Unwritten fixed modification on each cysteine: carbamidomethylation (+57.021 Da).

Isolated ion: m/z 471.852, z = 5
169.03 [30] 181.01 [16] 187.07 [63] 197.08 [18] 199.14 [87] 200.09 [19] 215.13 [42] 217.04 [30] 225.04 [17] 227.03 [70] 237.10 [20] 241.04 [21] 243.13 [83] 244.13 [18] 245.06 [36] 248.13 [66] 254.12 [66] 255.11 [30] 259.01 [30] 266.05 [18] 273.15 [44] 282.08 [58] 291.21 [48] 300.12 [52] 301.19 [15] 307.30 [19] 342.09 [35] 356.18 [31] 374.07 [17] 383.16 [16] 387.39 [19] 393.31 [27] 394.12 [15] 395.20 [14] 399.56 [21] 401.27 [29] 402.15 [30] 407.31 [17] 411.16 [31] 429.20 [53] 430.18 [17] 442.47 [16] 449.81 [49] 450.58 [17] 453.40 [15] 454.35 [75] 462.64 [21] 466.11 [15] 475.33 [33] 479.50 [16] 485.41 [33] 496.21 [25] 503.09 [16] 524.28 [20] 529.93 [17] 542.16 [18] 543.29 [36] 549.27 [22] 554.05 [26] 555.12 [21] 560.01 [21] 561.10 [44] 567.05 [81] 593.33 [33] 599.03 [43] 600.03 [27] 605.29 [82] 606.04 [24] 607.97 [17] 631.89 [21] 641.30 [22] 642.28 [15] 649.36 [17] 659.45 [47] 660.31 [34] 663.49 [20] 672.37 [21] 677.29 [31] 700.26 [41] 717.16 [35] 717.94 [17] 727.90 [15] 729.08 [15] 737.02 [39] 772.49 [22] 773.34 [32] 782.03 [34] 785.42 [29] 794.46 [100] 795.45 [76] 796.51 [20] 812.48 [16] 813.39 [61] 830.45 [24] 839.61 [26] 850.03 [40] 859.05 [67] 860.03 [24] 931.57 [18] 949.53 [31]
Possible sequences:
1. EGLELPEDEEEK(+8)K(+8)K(+8)QEEK(+8)K(+8)	0.99
Molecular formula: C68[13C]30H163N15[15N]10O39; Calculated mass: 2354.2250 Da; Measured neutral mass: 2354.224 Da; Order not fixed by the main ion series: E1-G2, L5-P6, E11-K12
Peak annotations: 291.21 = y2+ +K(+8)K(+8) | 549.27 = y4+ +EE | 677.29 = y5+ +Q | 813.39 = y6+ +K(+8) | 949.53 = y7+ +K(+8) | 607.97 = y9++ +EK(+8) | 672.37 = y10++ +E | 737.02 = y11++ +E | 794.46 = y12++ +D | 859.05 = y13++ +E | 187.07 = b2+ +EG | 300.12 = b3+ +L | 429.20 = b4+ +E | 931.57 = y7-H2O+ | 169.03 = b2-H2O+ | 411.16 = b4-H2O+ | 430.18 = b4+ isotope

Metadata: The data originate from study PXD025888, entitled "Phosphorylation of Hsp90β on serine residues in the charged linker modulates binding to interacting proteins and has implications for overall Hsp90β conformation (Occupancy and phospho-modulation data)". Taxon: Homo sapiens. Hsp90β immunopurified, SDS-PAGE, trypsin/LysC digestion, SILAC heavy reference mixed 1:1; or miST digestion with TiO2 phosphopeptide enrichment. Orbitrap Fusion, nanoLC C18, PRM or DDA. Instrument: Orbitrap Fusion. Expect fragment mass errors of up to 0.5 m/z.